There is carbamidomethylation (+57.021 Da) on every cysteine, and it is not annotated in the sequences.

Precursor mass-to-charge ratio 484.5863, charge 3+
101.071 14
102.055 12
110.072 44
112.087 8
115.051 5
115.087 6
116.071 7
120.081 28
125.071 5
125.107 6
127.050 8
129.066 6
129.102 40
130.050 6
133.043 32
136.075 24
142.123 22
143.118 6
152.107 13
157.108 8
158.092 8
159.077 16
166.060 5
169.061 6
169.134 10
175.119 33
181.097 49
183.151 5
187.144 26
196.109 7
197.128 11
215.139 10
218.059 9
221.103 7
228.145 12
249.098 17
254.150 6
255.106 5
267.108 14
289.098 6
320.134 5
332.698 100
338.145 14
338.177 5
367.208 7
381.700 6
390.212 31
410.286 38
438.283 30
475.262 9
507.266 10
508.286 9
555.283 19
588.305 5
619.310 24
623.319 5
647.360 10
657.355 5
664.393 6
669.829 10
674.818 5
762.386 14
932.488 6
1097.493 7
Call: LTGACGLN[Deamidated]GRIYR
Estimated probability: 0.99
Modified residues: deamidation on N8
Molecular formula: C61H102N20O19S
Monoisotopic mass: 1450.7351 Da
Error: +1.4 ppm
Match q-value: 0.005
Peak assignments:
332.698 y5++
175.119 y1
133.043 immonium C(cam)
390.212 y6++
187.144 a2
619.310 y11++
136.075 immonium Y
555.283 y9++
762.386 y6-NH3
197.128 b2-H2O
215.139 b2
669.829 y12++
647.360 y5-NH3
475.262 y8++
157.108 y1-H2O
158.092 y1-NH3
112.087 immonium R-NH3
254.150 b3-H2O
381.700 y6-NH3++
289.098 int GAC
664.393 y5
932.488 y8-NH3
338.177 y2

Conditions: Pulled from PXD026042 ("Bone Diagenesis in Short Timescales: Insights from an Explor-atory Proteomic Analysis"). The sample material stems from Rattus rattus. Bone decalcified in 10% formic acid; the insoluble pellet was extracted with guanidine hydrochloride, buffer-exchanged, reduced, alkylated, trypsin-digested and C18-desalted; nanoLC-MS/MS on a Q Exactive Plus with a top-10 DDA method. Experimental condition: material: limb bone; extract: acid-insoluble guanidine hydrochloride extract. Digestion was done with trypsin.